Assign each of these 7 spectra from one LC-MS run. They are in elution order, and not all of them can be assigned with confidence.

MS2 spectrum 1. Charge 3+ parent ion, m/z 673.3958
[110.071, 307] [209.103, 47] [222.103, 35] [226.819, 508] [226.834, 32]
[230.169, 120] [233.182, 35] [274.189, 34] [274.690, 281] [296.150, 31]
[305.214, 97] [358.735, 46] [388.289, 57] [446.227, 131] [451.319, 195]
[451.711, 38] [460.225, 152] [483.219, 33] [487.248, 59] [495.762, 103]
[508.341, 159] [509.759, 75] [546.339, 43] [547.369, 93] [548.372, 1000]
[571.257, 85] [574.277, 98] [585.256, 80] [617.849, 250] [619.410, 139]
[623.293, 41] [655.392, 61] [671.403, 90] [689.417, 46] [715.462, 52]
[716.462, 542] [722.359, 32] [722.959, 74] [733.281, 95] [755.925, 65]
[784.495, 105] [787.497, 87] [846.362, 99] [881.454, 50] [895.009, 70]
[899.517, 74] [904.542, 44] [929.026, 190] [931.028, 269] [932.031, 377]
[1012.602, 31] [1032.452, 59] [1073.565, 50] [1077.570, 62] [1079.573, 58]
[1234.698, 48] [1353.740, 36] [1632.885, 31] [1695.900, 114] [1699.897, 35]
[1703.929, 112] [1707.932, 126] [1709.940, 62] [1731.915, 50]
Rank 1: [TMTpro]-DGN[Ammonia-loss]K[TMTpro]LDLYGK[TMTpro] (confidence 70%)
Assigned peaks:
[110.071, 307](none) [209.103, 47](none) [222.103, 35](none) [226.819, 508](none) [226.834, 32](none)
[230.169, 120](none) [233.182, 35](none) [274.189, 34](none) [274.690, 281](none) [296.150, 31](none)
[305.214, 97](cleaved tag) [358.735, 46](none) [388.289, 57](none) [446.227, 131](none) [451.319, 195](y1)
[451.711, 38](none) [460.225, 152](none) [483.219, 33](none) [487.248, 59](none) [495.762, 103](none)
[508.341, 159](y2) [509.759, 75](none) [546.339, 43](none) [547.369, 93](none) [548.372, 1000](none)
[571.257, 85](none) [574.277, 98](b3) [585.256, 80](none) [617.849, 250](b6²⁺) [619.410, 139](none)
[623.293, 41](none) [655.392, 61](none) [671.403, 90](y3) [689.417, 46](none) [715.462, 52](none)
[716.462, 542](none) [722.359, 32](none) [722.959, 74](y7²⁺) [733.281, 95](none) [755.925, 65](b8²⁺)
[784.495, 105](y4) [787.497, 87](none) [846.362, 99](none) [881.454, 50](none) [895.009, 70](none)
[899.517, 74](y5) [904.542, 44](none) [929.026, 190](none) [931.028, 269](none) [932.031, 377](none)
[1012.602, 31](y6) [1032.452, 59](none) [1073.565, 50](none) [1077.570, 62](none) [1079.573, 58](none)
[1234.698, 48](b6) [1353.740, 36](none) [1632.885, 31](none) [1695.900, 114](none) [1699.897, 35](none)
[1703.929, 112](none) [1707.932, 126](none) [1709.940, 62](none) [1731.915, 50](none)

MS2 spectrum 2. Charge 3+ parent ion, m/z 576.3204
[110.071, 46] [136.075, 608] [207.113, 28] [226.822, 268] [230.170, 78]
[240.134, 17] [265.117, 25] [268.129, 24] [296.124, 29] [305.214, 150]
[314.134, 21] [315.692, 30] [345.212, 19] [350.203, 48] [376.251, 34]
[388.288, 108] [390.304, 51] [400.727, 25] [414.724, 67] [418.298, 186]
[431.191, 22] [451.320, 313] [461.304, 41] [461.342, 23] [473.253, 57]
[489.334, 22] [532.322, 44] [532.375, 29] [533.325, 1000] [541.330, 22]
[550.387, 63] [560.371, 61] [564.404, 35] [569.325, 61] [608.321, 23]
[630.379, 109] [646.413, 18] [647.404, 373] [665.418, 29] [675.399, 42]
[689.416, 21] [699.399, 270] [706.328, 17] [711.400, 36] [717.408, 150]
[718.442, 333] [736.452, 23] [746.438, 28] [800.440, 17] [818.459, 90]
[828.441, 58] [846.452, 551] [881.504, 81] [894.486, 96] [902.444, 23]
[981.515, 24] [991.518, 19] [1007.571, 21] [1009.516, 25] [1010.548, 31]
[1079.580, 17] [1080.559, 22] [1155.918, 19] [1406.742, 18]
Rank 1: [TMTpro]-LDPSEYAN[Ammonia-loss]VK[TMTpro] (confidence 75%)
Assigned peaks:
[110.071, 46](none) [136.075, 608](imm. Y) [207.113, 28](none) [226.822, 268](none) [230.170, 78](none)
[240.134, 17](none) [265.117, 25](none) [268.129, 24](AN[Ammonia-loss]V internal) [296.124, 29](PSE-H2O internal) [305.214, 150](cleaved tag)
[314.134, 21](PSE internal) [315.692, 30](y3-NH3²⁺) [345.212, 19](none) [350.203, 48](none) [376.251, 34](none)
[388.288, 108](none) [390.304, 51](a1) [400.727, 25](none) [414.724, 67](none) [418.298, 186](b1)
[431.191, 22](YAN[Ammonia-loss]V internal) [451.320, 313](y1) [461.304, 41](none) [461.342, 23](none) [473.253, 57](none)
[489.334, 22](none) [532.322, 44](none) [532.375, 29](y2-H2O) [533.325, 1000](b2) [541.330, 22](none)
[550.387, 63](y2) [560.371, 61](none) [564.404, 35](none) [569.325, 61](none) [608.321, 23](none)
[630.379, 109](b3) [646.413, 18](none) [647.404, 373](y3) [665.418, 29](none) [675.399, 42](none)
[689.416, 21](a4) [699.399, 270](b4-H2O) [706.328, 17](none) [711.400, 36](none) [717.408, 150](b4)
[718.442, 333](y4) [736.452, 23](none) [746.438, 28](none) [800.440, 17](none) [818.459, 90](a5)
[828.441, 58](b5-H2O) [846.452, 551](b5) [881.504, 81](y5) [894.486, 96](none) [902.444, 23](none)
[981.515, 24](a6) [991.518, 19](none) [1007.571, 21](none) [1009.516, 25](b6) [1010.548, 31](y6)
[1079.580, 17](none) [1080.559, 22](b7) [1155.918, 19](none) [1406.742, 18](none)

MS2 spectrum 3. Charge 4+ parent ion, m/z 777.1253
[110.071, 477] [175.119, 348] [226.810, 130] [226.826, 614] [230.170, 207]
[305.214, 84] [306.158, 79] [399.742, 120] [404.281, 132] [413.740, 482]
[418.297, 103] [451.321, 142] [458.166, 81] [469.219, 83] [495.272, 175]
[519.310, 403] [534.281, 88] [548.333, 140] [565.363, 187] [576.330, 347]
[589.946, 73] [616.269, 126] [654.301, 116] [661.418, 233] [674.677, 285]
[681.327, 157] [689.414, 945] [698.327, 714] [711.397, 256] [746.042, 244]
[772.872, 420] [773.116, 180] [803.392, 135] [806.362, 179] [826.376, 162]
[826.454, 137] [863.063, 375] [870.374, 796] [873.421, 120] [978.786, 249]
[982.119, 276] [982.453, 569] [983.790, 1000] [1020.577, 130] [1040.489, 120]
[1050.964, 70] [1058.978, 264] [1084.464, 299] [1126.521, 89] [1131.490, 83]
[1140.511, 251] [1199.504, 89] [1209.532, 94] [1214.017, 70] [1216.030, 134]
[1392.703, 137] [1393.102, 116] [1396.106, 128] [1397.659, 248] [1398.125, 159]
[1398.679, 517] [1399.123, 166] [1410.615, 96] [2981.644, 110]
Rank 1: [TMTpro]-VDGLHYFSDNK[TMTpro]DVDGDQTYMR and a sodium ion in place of a proton (+21.982 Da), position not fixed by the fragments (confidence 90%)
Assigned peaks:
[110.071, 477](imm. H) [175.119, 348](y1) [226.810, 130](none) [226.826, 614](none) [230.170, 207](none)
[305.214, 84](cleaved tag) [306.158, 79](y2) [399.742, 120](none) [404.281, 132](b1) [413.740, 482](b5²⁺)
[418.297, 103](none) [451.321, 142](none) [458.166, 81](none) [469.219, 83](y3) [495.272, 175](b6²⁺)
[519.310, 403](b2) [534.281, 88](none) [548.333, 140](a3) [565.363, 187](none) [576.330, 347](b3)
[589.946, 73](none) [616.269, 126](none) [654.301, 116](none) [661.418, 233](a4) [674.677, 285](b12³⁺)
[681.327, 157](none) [689.414, 945](b4) [698.327, 714](y5) [711.397, 256](none) [746.042, 244](b14³⁺)
[772.872, 420](prec-NH3⁴⁺) [773.116, 180](prec-NH3⁴⁺ 13C) [803.392, 135](b16³⁺) [806.362, 179](y17³⁺) [826.376, 162](none)
[826.454, 137](none) [863.063, 375](y19³⁺) [870.374, 796](y7) [873.421, 120](y12²⁺) [978.786, 249](none)
[982.119, 276](none) [982.453, 569](none) [983.790, 1000](none) [1020.577, 130](none) [1040.489, 120](none)
[1050.964, 70](none) [1058.978, 264](y15²⁺) [1084.464, 299](y9) [1126.521, 89](none) [1131.490, 83](none)
[1140.511, 251](y16²⁺) [1199.504, 89](y10) [1209.532, 94](none) [1214.017, 70](none) [1216.030, 134](none)
[1392.703, 137](none) [1393.102, 116](none) [1396.106, 128](none) [1397.659, 248](none) [1398.125, 159](none)
[1398.679, 517](none) [1399.123, 166](none) [1410.615, 96](none) [2981.644, 110](none)

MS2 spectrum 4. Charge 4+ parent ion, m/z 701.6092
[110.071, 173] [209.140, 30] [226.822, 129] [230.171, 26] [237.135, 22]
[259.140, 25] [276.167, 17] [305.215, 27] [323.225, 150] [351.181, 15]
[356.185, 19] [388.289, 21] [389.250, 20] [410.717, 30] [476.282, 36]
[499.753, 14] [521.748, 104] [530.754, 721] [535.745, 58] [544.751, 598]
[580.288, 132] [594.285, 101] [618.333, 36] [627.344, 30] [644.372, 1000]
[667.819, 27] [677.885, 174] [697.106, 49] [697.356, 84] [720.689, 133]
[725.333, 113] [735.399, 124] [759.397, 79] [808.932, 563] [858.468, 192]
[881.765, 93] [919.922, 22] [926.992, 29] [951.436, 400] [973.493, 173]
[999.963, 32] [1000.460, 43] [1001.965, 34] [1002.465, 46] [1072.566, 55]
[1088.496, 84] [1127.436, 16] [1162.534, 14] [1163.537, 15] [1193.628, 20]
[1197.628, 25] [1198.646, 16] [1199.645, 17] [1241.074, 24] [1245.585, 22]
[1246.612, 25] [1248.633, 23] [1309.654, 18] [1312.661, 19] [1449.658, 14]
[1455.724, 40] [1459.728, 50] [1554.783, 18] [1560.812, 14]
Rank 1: [TMTpro]-Q[Ammonia-loss]EFSGDHVFDYK[TMTpro]DPASLTR (confidence 70%)
Assigned peaks:
[110.071, 173](imm. H) [209.140, 30](HV-CO internal) [226.822, 129](none) [230.171, 26](none) [237.135, 22](HV internal)
[259.140, 25](y2-NH3) [276.167, 17](y2) [305.215, 27](cleaved tag) [323.225, 150](none) [351.181, 15](none)
[356.185, 19](none) [388.289, 21](none) [389.250, 20](y3) [410.717, 30](none) [476.282, 36](y4)
[499.753, 14](none) [521.748, 104](none) [530.754, 721](none) [535.745, 58](b7-H2O²⁺) [544.751, 598](b7²⁺)
[580.288, 132](none) [594.285, 101](b8²⁺) [618.333, 36](y13³⁺) [627.344, 30](y6-NH3) [644.372, 1000](y6)
[667.819, 27](b9²⁺) [677.885, 174](y9²⁺) [697.106, 49](prec-H2O⁴⁺) [697.356, 84](prec-NH3⁴⁺) [720.689, 133](b13³⁺)
[725.333, 113](b10²⁺) [735.399, 124](y10²⁺) [759.397, 79](y7) [808.932, 563](y11²⁺) [858.468, 192](y12²⁺)
[881.765, 93](none) [919.922, 22](none) [926.992, 29](y13²⁺) [951.436, 400](b6) [973.493, 173](none)
[999.963, 32](none) [1000.460, 43](none) [1001.965, 34](none) [1002.465, 46](none) [1072.566, 55](none)
[1088.496, 84](b7) [1127.436, 16](none) [1162.534, 14](none) [1163.537, 15](none) [1193.628, 20](none)
[1197.628, 25](none) [1198.646, 16](none) [1199.645, 17](none) [1241.074, 24](none) [1245.585, 22](none)
[1246.612, 25](none) [1248.633, 23](none) [1309.654, 18](none) [1312.661, 19](none) [1449.658, 14](b10)
[1455.724, 40](none) [1459.728, 50](none) [1554.783, 18](none) [1560.812, 14](none)

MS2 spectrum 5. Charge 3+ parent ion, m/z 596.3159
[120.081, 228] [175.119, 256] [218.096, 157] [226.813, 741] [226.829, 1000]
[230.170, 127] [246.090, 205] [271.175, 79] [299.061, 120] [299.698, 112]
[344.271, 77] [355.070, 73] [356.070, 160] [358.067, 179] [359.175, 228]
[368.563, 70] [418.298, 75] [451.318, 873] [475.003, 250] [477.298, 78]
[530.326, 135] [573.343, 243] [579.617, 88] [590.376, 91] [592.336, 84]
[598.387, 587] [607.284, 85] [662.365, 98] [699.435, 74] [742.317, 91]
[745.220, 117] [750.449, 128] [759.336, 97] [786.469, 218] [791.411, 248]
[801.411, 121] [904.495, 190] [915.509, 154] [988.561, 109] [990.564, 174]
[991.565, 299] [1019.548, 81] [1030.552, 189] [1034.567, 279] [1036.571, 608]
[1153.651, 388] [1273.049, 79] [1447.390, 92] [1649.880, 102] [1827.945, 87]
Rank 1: NMLTGQNLESTFK[TMTpro] (confidence 99%)
Assigned peaks:
[120.081, 228](imm. F) [175.119, 256](none) [218.096, 157](a2) [226.813, 741](none) [226.829, 1000](none)
[230.170, 127](none) [246.090, 205](b2) [271.175, 79](none) [299.061, 120](none) [299.698, 112](y2²⁺)
[344.271, 77](none) [355.070, 73](none) [356.070, 160](none) [358.067, 179](none) [359.175, 228](b3)
[368.563, 70](none) [418.298, 75](none) [451.318, 873](y1) [475.003, 250](none) [477.298, 78](none)
[530.326, 135](none) [573.343, 243](none) [579.617, 88](none) [590.376, 91](none) [592.336, 84](none)
[598.387, 587](y2) [607.284, 85](none) [662.365, 98](none) [699.435, 74](y3) [742.317, 91](b7-NH3)
[745.220, 117](none) [750.449, 128](none) [759.336, 97](b7) [786.469, 218](y4) [791.411, 248](none)
[801.411, 121](none) [904.495, 190](none) [915.509, 154](y5) [988.561, 109](none) [990.564, 174](none)
[991.565, 299](none) [1019.548, 81](none) [1030.552, 189](none) [1034.567, 279](none) [1036.571, 608](none)
[1153.651, 388](none) [1273.049, 79](none) [1447.390, 92](none) [1649.880, 102](none) [1827.945, 87](none)

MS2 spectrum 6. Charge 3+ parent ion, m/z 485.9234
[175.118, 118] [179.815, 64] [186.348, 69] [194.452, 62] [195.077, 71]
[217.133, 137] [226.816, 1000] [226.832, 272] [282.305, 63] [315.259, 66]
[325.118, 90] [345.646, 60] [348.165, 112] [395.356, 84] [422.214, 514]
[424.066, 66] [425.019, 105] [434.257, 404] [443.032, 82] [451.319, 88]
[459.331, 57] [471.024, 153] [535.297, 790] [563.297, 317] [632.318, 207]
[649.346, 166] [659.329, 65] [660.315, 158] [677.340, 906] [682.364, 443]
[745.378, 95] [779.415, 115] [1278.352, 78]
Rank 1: [TMTpro]-EENPFLGW[Trp->Kynurenin]R (confidence 90%)
Assigned peaks:
[175.118, 118](y1) [179.815, 64](none) [186.348, 69](none) [194.452, 62](none) [195.077, 71](none)
[217.133, 137](none) [226.816, 1000](none) [226.832, 272](none) [282.305, 63](none) [315.259, 66](none)
[325.118, 90](none) [345.646, 60](none) [348.165, 112](y2-NH3) [395.356, 84](none) [422.214, 514](y3)
[424.066, 66](none) [425.019, 105](none) [434.257, 404](b1) [443.032, 82](none) [451.319, 88](none)
[459.331, 57](none) [471.024, 153](none) [535.297, 790](y4) [563.297, 317](b2) [632.318, 207](none)
[649.346, 166](a3) [659.329, 65](b3-H2O) [660.315, 158](b3-NH3) [677.340, 906](b3) [682.364, 443](y5)
[745.378, 95](none) [779.415, 115](y6) [1278.352, 78](none)

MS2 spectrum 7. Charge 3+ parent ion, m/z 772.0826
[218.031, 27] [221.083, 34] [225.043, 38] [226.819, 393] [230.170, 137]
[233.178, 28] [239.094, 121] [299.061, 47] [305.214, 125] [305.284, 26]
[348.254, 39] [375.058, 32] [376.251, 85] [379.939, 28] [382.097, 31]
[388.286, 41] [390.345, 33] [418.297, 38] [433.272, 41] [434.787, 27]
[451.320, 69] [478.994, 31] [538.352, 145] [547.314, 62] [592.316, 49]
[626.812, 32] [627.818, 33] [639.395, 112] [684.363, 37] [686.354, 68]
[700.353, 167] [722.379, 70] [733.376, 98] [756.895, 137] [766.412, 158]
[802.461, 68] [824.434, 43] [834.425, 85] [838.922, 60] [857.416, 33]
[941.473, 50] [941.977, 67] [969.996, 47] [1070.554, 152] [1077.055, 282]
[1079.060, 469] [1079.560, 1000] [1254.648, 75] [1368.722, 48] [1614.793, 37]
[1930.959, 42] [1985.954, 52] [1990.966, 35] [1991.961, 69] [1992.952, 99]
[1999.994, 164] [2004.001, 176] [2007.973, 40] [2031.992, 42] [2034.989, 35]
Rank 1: [TMTpro]-AGNGETILTSELYTSK[TMTpro] + a sodium ion in place of a proton (+21.982 Da) (site open) (confidence 90%)
Assigned peaks:
[218.031, 27](none) [221.083, 34](none) [225.043, 38](none) [226.819, 393](none) [230.170, 137](none)
[233.178, 28](none) [239.094, 121](none) [299.061, 47](none) [305.214, 125](cleaved tag) [305.284, 26](none)
[348.254, 39](a1) [375.058, 32](none) [376.251, 85](b1) [379.939, 28](none) [382.097, 31](none)
[388.286, 41](none) [390.345, 33](none) [418.297, 38](none) [433.272, 41](b2) [434.787, 27](none)
[451.320, 69](y1) [478.994, 31](none) [538.352, 145](y2) [547.314, 62](b3) [592.316, 49](none)
[626.812, 32](none) [627.818, 33](y8²⁺) [639.395, 112](y3) [684.363, 37](y9²⁺) [686.354, 68](none)
[700.353, 167](none) [722.379, 70](none) [733.376, 98](b5) [756.895, 137](none) [766.412, 158](prec-NH3³⁺)
[802.461, 68](y4) [824.434, 43](none) [834.425, 85](b6) [838.922, 60](none) [857.416, 33](none)
[941.473, 50](none) [941.977, 67](none) [969.996, 47](y15²⁺) [1070.554, 152](none) [1077.055, 282](none)
[1079.060, 469](none) [1079.560, 1000](none) [1254.648, 75](y8) [1368.722, 48](none) [1614.793, 37](none)
[1930.959, 42](none) [1985.954, 52](none) [1990.966, 35](none) [1991.961, 69](none) [1992.952, 99](none)
[1999.994, 164](none) [2004.001, 176](none) [2007.973, 40](none) [2031.992, 42](none) [2034.989, 35](none)

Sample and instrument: Proteolysis was carried out with trypsin. Which instrument? Orbitrap Fusion Lumos.